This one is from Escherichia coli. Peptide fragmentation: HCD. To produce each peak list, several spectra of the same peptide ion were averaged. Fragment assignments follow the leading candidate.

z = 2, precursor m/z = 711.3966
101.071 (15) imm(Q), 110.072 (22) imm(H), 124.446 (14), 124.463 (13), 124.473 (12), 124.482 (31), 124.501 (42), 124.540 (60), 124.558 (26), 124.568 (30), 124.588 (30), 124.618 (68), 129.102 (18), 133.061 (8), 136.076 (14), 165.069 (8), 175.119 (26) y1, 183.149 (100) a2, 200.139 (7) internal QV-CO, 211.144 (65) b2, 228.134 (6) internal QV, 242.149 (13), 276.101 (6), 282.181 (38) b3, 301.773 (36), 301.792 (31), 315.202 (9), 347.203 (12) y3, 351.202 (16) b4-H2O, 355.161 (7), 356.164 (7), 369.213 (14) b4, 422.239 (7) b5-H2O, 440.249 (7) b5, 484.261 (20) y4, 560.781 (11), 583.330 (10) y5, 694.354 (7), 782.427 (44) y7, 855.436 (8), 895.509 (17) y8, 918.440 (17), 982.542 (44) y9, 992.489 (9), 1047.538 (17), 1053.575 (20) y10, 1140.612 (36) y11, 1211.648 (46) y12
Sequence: PLASASIAQVHTAR [confident, 99%]
Modified residues: none
Formula: C61H104N20O19
Calculated monoisotopic mass: 1420.7787 Da
Backbone bonds with an ion: 10 of 13
Species: Escherichia coli